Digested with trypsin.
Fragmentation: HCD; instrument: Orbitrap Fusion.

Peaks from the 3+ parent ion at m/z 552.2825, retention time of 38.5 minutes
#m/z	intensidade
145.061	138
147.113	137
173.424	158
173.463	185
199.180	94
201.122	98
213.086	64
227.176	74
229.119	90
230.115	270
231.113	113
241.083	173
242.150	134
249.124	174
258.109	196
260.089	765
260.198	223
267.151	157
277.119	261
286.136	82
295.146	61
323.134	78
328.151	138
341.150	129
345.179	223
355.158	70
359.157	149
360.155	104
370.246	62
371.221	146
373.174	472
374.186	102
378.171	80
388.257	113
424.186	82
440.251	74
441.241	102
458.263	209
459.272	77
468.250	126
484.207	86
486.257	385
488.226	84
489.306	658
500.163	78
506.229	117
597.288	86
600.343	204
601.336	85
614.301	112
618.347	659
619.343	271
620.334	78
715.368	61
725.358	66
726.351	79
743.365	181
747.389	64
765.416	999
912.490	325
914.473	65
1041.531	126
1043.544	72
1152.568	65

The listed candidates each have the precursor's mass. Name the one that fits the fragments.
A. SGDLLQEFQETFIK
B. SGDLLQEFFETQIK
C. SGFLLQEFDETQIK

The peptide is SGDLLQEFFETQIK (B).

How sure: 0.99
What each peak is: y6+ (765.416) | b3+ (260.089) | y5+ (618.347) | y4+ (489.306) | b4+ (373.174) | b5+ (486.257) | y7+ (912.490) | int(TQ) (230.115) | int(EF) (277.119) | a4+ (345.179) | y2+ (260.198) | a5+ (458.263) | y5-H2O+ (600.343) | int(QE) (258.109) | b7+ (743.365) | int(EF-CO) (249.124) | int(FF-CO) (267.151) | int(ETQ) (359.157) | b2+ (145.061) | y1+ (147.113) | int(LQ) (242.150) | int(ETQ-H2O) (341.150) | y8+ (1041.531) | b5-H2O+ (468.250) | int(FETQ) (506.229) | y3+ (388.257) | int(DL-CO) (201.122) | int(LL-CO) (199.180) | int(DL) (229.119) | b6-NH3+ (597.288) | int(EFF) (424.186) | int(LL) (227.176) | b4-H2O+ (355.158) | b7-H2O+ (725.358) | y9-NH3+ (1152.568) | y3-H2O+ (370.246) | a7+ (715.368) | int(FF) (295.146)